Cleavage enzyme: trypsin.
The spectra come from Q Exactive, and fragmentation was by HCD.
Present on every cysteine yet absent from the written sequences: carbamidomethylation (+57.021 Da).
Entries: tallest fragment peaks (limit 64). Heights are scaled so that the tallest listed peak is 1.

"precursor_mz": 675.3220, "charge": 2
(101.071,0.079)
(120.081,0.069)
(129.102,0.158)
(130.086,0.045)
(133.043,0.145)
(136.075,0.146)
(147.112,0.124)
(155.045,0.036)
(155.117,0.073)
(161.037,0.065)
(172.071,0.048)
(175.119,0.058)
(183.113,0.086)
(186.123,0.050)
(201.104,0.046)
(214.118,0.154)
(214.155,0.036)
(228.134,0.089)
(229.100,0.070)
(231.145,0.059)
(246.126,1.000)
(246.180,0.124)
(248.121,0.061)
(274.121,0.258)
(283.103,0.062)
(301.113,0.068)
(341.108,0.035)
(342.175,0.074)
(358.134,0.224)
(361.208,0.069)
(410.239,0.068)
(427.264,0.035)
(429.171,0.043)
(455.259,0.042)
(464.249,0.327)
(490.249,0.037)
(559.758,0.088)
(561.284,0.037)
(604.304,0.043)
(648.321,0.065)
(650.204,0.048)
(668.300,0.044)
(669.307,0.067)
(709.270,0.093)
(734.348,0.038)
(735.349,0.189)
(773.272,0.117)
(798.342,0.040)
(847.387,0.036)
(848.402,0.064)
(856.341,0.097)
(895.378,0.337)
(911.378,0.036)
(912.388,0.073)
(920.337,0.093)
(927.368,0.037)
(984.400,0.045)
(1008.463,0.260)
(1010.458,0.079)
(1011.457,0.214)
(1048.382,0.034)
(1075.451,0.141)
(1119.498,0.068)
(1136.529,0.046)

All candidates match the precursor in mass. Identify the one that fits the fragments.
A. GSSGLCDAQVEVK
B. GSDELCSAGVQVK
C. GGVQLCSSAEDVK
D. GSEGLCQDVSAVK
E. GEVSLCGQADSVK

GGVQLCSSAEDVK, labeled C. Matched ions (b and y): 2 for A, 2 for B, 13 for C, 2 for D and 2 for E.

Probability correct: 99%
Explained peaks:
  101.071 immonium Q
  129.102 y1-H2O
  130.086 y1-NH3
  133.043 immonium C(cam)
  147.112 y1
  186.123 a3
  214.118 b3
  246.180 y2
  342.175 b4
  361.208 y3
  427.264 a5
  455.259 b5
  490.249 y4
  559.758 y10-H2O^2
  561.284 y5
  648.321 y6
  735.349 y7
  895.378 y8
  1008.463 y9
  1119.498 y10-NH3
  1136.529 y10